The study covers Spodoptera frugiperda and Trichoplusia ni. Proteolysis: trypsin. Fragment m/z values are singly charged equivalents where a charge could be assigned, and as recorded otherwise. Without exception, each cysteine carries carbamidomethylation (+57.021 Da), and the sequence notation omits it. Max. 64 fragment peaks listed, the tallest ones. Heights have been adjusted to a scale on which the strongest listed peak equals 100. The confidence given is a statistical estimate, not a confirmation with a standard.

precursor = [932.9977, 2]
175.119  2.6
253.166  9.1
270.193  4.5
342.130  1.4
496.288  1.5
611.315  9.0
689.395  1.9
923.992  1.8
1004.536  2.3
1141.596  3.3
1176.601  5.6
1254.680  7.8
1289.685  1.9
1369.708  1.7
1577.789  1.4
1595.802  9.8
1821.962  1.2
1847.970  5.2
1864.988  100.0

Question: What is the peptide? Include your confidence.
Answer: LRPEDIHSVEIVGGSTR (prob. 99%)

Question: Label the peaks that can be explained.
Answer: 1864.99 is prec, 1595.80 is y15, 253.17 is b2-NH3, 611.32 is b5, 1254.68 is y12, 1176.60 is b10, 270.19 is b2, 1141.60 is y11, 175.12 is y1, 1004.54 is y10, 689.40 is y7, 1289.69 is b11, 923.99 is prec-H2O++, 1369.71 is y13, 496.29 is b4, 342.13 is internal PED, 1577.79 is y15-H2O

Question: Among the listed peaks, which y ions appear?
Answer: y1, y7, y10, y11, y12, y13 and y15.